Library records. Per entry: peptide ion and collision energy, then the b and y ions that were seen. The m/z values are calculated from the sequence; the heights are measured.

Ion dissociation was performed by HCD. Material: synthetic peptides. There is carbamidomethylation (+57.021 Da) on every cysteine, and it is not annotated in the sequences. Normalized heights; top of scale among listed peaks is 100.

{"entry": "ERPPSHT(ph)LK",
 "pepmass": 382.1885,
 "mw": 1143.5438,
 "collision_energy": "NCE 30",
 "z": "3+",
 "ions": [[147.113, 68, "y1"], [260.197, 29, "y2"], [286.151, 98, "b2"], [289.639, 28, "y4++"], [352.677, 39, "b6++"], [383.204, 100, "b3"], [567.289, 52, "b5"]]}

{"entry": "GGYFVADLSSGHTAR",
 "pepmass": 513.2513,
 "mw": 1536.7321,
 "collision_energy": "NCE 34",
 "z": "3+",
 "ions": [[115.050, 3, "b2"], [175.119, 9, "y1"], [242.635, 4, "y4++"], [246.156, 7, "y2"], [271.146, 3, "y5++"], [278.114, 49, "b3"], [314.662, 7, "y6++"], [347.204, 16, "y3"], [358.178, 26, "y7++"], [414.720, 30, "y8++"], [425.182, 8, "b4"], [472.233, 28, "y9++"], [484.263, 11, "y4"], [507.752, 55, "y10++"], [524.250, 3, "b5"], [541.284, 29, "y5"], [557.286, 23, "y11++"], [628.316, 50, "y6"], [630.820, 8, "y12++"], [715.348, 100, "y7"], [828.432, 29, "y8"], [943.459, 32, "y9"], [997.463, 2, "b10"], [1014.496, 43, "y10"], [1113.565, 3, "y11"]]}

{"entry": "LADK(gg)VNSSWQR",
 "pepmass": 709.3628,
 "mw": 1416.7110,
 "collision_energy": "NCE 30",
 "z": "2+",
 "ions": [[175.119, 14, "y1"], [185.128, 12, "b2"], [300.155, 5, "b3"], [303.178, 12, "y2"], [489.257, 8, "y3"], [542.293, 16, "b4"], [559.789, 14, "y8++"], [576.289, 16, "y4"], [617.302, 25, "y9++"], [641.362, 17, "b5"], [652.821, 20, "y10++"], [663.321, 31, "y5"], [755.405, 3, "b6"], [777.364, 100, "y6"], [842.437, 3, "b7"], [876.432, 71, "y7"], [1115.548, 2, "b9"], [1118.570, 10, "y8"], [1233.597, 15, "y9"], [1243.607, 2, "b10"], [1304.634, 3, "y10"]]}

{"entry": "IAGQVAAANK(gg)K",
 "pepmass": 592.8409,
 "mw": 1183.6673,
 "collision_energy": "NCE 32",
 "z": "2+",
 "ions": [[185.128, 25, "b2"], [370.208, 29, "b4"], [389.251, 21, "y2"], [503.294, 17, "y3"], [574.331, 32, "y4"], [645.368, 50, "y5"], [716.405, 100, "y6"], [815.473, 38, "y7"], [1000.553, 22, "y9"], [1071.591, 15, "y10"]]}

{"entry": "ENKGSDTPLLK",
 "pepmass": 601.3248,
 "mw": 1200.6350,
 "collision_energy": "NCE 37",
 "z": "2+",
 "ions": [[147.113, 80, "y1"], [244.093, 7, "b2"], [260.197, 73, "y2"], [372.188, 3, "b3"], [373.281, 10, "y3"], [415.188, 4, "b8++"], [429.209, 12, "b4"], [470.334, 78, "y4"], [479.782, 22, "y9++"], [516.241, 3, "b5"], [536.803, 6, "y10++"], [571.381, 39, "y5"], [631.268, 5, "b6"], [686.408, 10, "y6"], [732.316, 10, "b7"], [773.440, 21, "y7"], [830.462, 100, "y8"], [942.453, 6, "b9"], [958.557, 15, "y9"], [1055.537, 1, "b10"], [1072.600, 1, "y10"]]}

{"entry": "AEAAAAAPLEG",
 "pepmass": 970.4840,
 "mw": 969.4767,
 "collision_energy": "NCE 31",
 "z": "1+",
 "ions": [[201.087, 8, "b2"], [205.082, 6, "y2"], [272.124, 31, "b3"], [318.166, 9, "y3"], [343.161, 30, "b4"], [414.198, 47, "b5"], [415.219, 100, "y4"], [485.235, 91, "b6"], [486.256, 26, "y5"], [556.273, 25, "b7"], [653.325, 2, "b8"]]}

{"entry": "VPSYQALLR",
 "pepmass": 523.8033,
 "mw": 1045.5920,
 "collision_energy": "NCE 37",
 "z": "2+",
 "ions": [[175.119, 13, "y1"], [197.128, 7, "b2"], [284.160, 3, "b3"], [288.203, 5, "y2"], [401.287, 6, "y3"], [472.324, 25, "y4"], [474.269, 30, "y8++"], [600.383, 29, "y5"], [763.446, 45, "y6"], [850.478, 100, "y7"], [947.531, 26, "y8"]]}

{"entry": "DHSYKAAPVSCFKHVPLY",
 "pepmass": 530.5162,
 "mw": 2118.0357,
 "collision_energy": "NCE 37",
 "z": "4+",
 "ions": [[182.081, 87, "y1"], [253.093, 100, "b2"], [295.165, 20, "y2"], [316.145, 3, "b5++"], [340.125, 33, "b3"], [351.664, 14, "b6++"], [387.182, 26, "b7++"], [392.218, 34, "y3"], [435.709, 20, "b8++"], [485.243, 15, "b9++"], [491.286, 3, "y4"], [503.188, 12, "b4"], [528.759, 4, "b10++"], [543.593, 14, "b14+++"], [575.789, 4, "y9++"], [576.616, 17, "b15+++"], [608.774, 2, "b11++"], [628.345, 3, "y5"], [631.283, 10, "b5"], [673.850, 7, "y11++"], [702.321, 14, "b6"], [746.356, 4, "b13++"], [773.358, 27, "b7"], [814.886, 2, "b14++"], [864.420, 4, "b15++"], [969.479, 7, "b9"], [1150.571, 2, "y9"]]}

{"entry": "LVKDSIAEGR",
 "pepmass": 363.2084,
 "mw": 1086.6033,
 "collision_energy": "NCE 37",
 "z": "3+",
 "ions": [[175.119, 33, "y1"], [213.160, 6, "b2"], [232.140, 80, "y2"], [272.160, 2, "b5++"], [361.183, 49, "y3"], [432.220, 100, "y4"], [456.282, 5, "b4"], [543.314, 9, "b5"], [545.304, 5, "y5"], [632.336, 16, "y6"], [747.363, 19, "y7"]]}

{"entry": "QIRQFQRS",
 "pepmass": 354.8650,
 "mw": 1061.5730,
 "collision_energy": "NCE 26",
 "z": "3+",
 "ions": [[262.151, 30, "y2"], [390.210, 100, "y3"], [398.251, 22, "b3"], [411.222, 72, "y6++"], [467.764, 68, "y7++"], [537.278, 32, "y4"], [665.337, 25, "y5"]]}